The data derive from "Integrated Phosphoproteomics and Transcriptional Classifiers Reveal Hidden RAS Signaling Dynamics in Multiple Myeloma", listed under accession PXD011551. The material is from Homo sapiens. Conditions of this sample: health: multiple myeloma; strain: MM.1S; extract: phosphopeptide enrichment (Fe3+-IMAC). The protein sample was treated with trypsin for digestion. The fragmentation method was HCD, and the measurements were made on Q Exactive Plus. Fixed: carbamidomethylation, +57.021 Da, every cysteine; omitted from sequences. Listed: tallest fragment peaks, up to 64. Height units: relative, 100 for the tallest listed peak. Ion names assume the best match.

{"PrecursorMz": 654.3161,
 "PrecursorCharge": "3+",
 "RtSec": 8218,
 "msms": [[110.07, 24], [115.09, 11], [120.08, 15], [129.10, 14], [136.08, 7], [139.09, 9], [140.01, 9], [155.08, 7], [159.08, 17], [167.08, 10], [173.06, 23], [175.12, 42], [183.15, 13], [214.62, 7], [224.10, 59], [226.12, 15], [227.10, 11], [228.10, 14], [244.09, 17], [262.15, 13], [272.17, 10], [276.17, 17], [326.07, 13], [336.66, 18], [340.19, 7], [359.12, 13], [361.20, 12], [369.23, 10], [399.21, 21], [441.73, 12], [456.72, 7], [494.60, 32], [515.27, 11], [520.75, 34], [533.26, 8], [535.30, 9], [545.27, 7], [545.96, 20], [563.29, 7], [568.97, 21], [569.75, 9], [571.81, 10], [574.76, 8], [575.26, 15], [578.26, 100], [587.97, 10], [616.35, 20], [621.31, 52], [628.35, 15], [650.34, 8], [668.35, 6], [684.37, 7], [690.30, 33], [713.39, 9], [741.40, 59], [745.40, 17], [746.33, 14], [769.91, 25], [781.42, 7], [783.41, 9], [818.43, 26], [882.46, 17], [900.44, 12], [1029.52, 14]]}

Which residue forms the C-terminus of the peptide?
Residue: arginine (R).

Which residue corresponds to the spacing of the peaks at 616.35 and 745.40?
Spacing 129.05 -> glutamate (E), residue mass 129.04.

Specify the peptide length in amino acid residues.
A total of 17 residues.

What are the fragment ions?
175.12 [y_1]; 616.35 [y_5]; 745.40 [y_6]; 882.46 [y_7]; 441.73 [y_7^2+]; 1029.52 [y_8]; 515.27 [y_8^2+]; 571.81 [y_9^2+]; 628.35 [y_10^2+]; 741.40 [y_12^2+]; 769.91 [y_13^2+]; 818.43 [y_14^2+]; 545.96 [y_14^3+]; 159.08 [b_2]; 326.07 [b_3]; 563.29 [y_9-NH3^2+]; 228.10 [b_3-H3PO4]; 340.19 [internal PEL]; 110.07 [immonium H]; 120.08 [immonium F]

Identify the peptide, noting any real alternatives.
TGS(+79.97)PGPELLFHEGQQKR, probability 0.95